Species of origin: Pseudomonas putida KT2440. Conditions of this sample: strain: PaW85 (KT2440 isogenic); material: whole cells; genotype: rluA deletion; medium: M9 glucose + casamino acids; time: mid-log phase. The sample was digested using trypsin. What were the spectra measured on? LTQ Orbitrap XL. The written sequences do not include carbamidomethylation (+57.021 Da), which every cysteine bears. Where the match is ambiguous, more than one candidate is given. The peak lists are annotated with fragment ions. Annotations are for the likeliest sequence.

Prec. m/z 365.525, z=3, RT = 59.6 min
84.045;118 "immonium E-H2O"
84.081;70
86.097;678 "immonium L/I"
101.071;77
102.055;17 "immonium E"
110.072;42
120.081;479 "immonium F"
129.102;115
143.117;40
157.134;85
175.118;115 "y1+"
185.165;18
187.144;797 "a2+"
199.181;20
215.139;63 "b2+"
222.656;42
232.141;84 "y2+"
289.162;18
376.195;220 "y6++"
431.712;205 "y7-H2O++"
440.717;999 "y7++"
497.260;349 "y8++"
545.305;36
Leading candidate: TLESFREGR
Probability correct: 99%
PTMs: none; Intensity explained: 88%; Bond coverage: 5 of 8; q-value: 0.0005; Protein: ATP-dependent RNA helicase RhlB (rhlB, Q88NB7); Protein's organism: Pseudomonas putida; Precursor neutral mass: 1093.553 Da